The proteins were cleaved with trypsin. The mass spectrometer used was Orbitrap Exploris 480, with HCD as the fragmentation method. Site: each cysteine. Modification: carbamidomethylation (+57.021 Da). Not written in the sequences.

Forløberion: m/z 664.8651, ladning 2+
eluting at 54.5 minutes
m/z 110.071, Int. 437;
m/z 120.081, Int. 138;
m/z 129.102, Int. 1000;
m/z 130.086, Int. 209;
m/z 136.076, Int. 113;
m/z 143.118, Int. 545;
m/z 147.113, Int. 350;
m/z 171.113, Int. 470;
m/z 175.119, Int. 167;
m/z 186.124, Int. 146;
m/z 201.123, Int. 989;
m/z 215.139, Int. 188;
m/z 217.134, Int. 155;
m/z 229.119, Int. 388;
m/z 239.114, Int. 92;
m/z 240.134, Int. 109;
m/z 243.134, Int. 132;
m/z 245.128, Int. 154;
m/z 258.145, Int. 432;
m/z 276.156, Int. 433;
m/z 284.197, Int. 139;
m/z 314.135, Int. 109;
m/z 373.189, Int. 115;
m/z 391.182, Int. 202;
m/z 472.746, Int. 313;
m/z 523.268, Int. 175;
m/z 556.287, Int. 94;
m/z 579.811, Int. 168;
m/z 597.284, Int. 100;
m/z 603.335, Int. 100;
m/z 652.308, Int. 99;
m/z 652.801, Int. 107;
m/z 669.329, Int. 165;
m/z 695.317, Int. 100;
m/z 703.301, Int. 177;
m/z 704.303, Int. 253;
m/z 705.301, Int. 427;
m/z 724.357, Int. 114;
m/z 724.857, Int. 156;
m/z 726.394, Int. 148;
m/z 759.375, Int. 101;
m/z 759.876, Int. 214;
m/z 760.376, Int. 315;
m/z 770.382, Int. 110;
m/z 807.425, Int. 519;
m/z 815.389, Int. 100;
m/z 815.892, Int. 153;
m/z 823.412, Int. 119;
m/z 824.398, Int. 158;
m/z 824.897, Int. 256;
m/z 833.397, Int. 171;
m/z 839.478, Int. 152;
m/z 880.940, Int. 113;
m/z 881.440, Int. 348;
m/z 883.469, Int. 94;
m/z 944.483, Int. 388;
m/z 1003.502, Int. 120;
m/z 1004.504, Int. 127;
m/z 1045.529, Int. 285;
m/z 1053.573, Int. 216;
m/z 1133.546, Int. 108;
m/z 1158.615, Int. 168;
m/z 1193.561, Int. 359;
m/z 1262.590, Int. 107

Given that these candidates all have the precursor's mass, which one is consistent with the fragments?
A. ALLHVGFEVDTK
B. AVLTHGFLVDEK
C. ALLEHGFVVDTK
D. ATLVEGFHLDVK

B, AVLTHGFLVDEK.

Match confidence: 99%
Annotated peaks: 147.113 (y1+), 276.156 (y2+), 391.182 (y3+), 603.335 (y5+), 807.425 (y7+), 944.483 (y8+), 472.746 (y8++), 1045.529 (y9+), 523.268 (y9++), 1158.615 (y10+), 579.811 (y10++), 171.113 (b2+), 284.197 (b3+), 726.394 (b7+), 839.478 (b8+), 1053.573 (b10+), 129.102 (y1-H2O+), 130.086 (y1-NH3+), 258.145 (y2-H2O+), 143.118 (a2+), 215.139 (LT internal), 239.114 (TH internal), 110.071 (H immonium), 120.081 (F immonium)